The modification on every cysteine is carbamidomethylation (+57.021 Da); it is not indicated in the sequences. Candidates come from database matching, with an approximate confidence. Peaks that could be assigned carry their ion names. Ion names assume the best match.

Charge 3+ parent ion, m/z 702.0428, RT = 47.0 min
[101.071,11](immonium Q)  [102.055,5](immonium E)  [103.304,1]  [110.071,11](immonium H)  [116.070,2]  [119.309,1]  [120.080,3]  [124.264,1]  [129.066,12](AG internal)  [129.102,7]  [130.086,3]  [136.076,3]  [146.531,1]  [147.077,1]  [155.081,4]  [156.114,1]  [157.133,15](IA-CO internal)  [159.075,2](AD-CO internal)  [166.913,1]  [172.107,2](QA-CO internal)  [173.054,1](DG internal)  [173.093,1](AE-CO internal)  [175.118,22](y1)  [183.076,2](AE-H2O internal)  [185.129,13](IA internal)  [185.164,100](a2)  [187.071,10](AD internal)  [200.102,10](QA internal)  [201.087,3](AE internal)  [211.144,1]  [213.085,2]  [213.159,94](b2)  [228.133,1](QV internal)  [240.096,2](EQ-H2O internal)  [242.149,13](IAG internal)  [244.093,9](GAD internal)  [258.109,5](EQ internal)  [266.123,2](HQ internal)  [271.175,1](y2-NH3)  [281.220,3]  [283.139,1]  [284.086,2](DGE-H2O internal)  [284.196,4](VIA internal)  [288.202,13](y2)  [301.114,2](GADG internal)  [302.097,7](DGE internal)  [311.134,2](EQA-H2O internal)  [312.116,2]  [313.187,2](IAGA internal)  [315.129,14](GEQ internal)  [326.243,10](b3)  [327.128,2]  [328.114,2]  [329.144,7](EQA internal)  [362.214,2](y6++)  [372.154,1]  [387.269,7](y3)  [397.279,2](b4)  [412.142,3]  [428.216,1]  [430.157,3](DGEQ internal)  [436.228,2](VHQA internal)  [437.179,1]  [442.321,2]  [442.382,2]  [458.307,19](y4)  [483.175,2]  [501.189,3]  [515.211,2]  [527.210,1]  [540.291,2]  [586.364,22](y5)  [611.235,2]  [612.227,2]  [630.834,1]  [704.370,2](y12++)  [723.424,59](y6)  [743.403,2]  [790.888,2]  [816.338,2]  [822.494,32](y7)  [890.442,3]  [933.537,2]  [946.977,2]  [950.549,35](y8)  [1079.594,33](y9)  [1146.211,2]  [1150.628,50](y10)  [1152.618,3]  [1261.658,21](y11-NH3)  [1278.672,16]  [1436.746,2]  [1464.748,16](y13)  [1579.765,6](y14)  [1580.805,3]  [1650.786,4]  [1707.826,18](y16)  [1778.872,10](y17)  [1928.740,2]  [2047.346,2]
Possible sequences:
  LVIAGADGEQAEQVHQAVLR - 99%
Molecular formula: C90H150N28O30; Theoretical neutral mass: 2103.1073 Da; Matched intensity: 87%; Backbone bonds with an ion: 16 of 19; Protein match: Glycosyl transferase family 1 domain-containing protein (HMPREF9195_00455, A0AA87TFP4); Neutral mass: 2103.107 Da; Residues the ladder does not order: L1-V2, G5-A6, E9-Q10

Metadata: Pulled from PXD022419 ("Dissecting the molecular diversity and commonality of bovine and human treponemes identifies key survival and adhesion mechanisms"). Recorded for this sample: material: cell pellet. Digestion: trypsin. Instrument for these spectra: Q Exactive.